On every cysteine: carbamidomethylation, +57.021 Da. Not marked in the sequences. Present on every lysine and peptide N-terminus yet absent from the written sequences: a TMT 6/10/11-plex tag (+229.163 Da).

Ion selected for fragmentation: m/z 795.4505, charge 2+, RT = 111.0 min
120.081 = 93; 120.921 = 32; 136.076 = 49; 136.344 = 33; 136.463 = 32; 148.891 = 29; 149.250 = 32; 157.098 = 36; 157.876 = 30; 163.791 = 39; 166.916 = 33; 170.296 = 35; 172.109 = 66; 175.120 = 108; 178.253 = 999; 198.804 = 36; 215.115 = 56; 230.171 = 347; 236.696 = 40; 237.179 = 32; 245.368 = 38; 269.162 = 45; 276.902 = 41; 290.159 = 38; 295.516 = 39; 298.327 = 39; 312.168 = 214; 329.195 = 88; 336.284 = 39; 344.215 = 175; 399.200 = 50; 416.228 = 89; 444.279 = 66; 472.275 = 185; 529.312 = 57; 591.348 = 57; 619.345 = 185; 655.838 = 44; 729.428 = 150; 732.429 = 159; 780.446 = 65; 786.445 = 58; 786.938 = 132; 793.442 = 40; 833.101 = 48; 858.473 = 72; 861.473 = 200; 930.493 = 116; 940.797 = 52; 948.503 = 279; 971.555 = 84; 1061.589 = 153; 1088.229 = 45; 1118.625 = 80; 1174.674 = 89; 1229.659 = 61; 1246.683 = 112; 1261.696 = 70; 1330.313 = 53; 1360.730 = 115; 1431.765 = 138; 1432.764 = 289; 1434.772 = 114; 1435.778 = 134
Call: NQFLESLLSPGR (secure)
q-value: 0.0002; Protein: Helicase (Dhaf_1963, B8FR88); Taxon: Desulfitobacterium hafniense; Precursor neutral mass: 1588.886 Da
Fragment assignments: 230.171 (cleaved tag); 948.503 (b6); 312.168 (y3-NH3); 861.473 (b5); 619.345 (b3); 472.275 (b2); 344.215 (b1); 732.429 (b4); 1061.589 (b7); 729.428 (y7); 786.938 (precursor-NH3^2+); 930.493 (b6-H2O); 1246.683 (y11); 175.120 (y1); 120.081 (imm. F); 1174.674 (b8); 416.228 (y4); 329.195 (y3); 971.555 (y9); 1118.625 (y10); 858.473 (y8); 1261.696 (b9); 444.279 (a2); 1229.659 (y11-NH3); 786.445 (precursor-H2O^2+); 591.348 (a3); 529.312 (y5); 215.115 (y2-NH3); 399.200 (y4-NH3)

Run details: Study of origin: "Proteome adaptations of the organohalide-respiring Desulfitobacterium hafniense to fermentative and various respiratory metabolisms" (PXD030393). The sample comes from Desulfitobacterium hafniense DCB-2. Recorded for this sample: strain: DCB-2; material: cells; extract: OFF-Gel peptide fraction; fraction: 07. Proteolytic enzyme: trypsin. Spectra were recorded on Orbitrap Fusion Lumos using HCD fragmentation.